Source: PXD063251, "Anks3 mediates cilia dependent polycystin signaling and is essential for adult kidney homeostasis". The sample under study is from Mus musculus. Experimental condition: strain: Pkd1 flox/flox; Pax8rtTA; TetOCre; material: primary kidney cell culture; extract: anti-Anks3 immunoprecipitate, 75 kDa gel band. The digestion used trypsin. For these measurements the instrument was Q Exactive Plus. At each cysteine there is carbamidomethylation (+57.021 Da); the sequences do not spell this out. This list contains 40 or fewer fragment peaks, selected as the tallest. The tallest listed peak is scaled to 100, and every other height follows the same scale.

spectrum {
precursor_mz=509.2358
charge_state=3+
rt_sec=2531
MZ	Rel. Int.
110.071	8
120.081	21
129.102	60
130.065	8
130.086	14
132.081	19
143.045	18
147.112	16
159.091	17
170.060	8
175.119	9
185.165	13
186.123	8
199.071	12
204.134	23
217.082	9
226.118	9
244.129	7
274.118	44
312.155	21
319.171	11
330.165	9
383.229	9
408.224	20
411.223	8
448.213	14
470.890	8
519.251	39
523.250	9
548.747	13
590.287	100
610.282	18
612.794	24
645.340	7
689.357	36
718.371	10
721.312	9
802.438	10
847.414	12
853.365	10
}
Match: DWKDKDQSDGFGK - near certain
Modified residues: none
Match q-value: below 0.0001
Protein match: Scinderin (Scin, Q60604)
Position in protein: 346-358
Interpreted peaks: imm(F) at 120.081, y1-H2O at 129.102, y1-NH3 at 130.086, y1 at 147.112, imm(W) at 159.091, y2-H2O at 186.123, y2 at 204.134, a2 at 274.118, y4 at 408.224, y12^3+ at 470.890, y5 at 523.250, y10^2+ at 548.747, y6 at 610.282, y11^2+ at 612.794, y7-NH3 at 721.312, y8 at 853.365